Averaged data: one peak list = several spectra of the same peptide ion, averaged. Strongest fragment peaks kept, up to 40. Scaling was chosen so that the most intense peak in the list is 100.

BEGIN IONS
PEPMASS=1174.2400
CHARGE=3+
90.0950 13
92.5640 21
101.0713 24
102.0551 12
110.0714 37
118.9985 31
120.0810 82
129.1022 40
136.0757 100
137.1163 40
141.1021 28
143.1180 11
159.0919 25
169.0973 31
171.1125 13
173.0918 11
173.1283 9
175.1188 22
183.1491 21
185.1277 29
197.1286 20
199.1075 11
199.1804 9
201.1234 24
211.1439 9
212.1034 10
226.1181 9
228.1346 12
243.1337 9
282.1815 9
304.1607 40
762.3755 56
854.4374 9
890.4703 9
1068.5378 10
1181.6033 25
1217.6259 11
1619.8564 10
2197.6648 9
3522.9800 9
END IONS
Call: ALYCTEN[Deamidated]NPPFDN[Deamidated]GLLNAQLLQQAKPFVDER 0.20; ALYCTENN[Deamidated]PPFDN[Deamidated]GLLNAQLLQQAKPFVDER 0.15; ALYCTENNPPFDN[Deamidated]GLLN[Deamidated]AQLLQQAKPFVDER 0.15
These differ only in where the modification sits.
Peak annotations for the leading candidate: {"immonium Y": 136.0757, "immonium F": 120.0810, "y6": 762.3755, "y2": 304.1607, "b2": 185.1277, "immonium Q": 101.0713, "y1": 175.1188, "immonium E": 102.0551, "y10": 1217.6259, "y7": 890.4703}

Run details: The sample was obtained from Escherichia coli. Fragment ions were generated by HCD.